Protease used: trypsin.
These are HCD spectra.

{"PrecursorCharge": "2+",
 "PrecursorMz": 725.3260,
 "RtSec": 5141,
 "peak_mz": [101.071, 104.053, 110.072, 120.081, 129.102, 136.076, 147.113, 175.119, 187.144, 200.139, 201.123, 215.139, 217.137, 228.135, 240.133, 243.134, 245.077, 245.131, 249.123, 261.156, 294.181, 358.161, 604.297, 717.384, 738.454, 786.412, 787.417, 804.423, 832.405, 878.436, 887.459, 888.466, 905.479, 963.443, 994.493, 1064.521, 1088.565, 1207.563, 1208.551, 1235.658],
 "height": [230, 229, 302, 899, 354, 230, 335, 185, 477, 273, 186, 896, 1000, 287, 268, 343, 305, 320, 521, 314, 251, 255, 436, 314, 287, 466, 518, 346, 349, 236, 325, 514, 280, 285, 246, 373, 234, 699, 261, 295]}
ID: LEDEMDIDLDGGK (confident)
Modified residues: none; Elemental formula: C59H96N14O26S; Monoisotopic mass: 1448.6341 Da; Bonds covered: 8 of 12; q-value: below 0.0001; Measured neutral mass: 1448.637 Da
Peaks accounted for: a2 = 215.139, y6 = 604.297, y1-H2O = 129.102, y8 = 832.405, b2 = 243.134, y1 = 147.113, y7 = 717.384, y3 = 261.156, y9 = 963.443, b3 = 358.161, imm. M = 104.053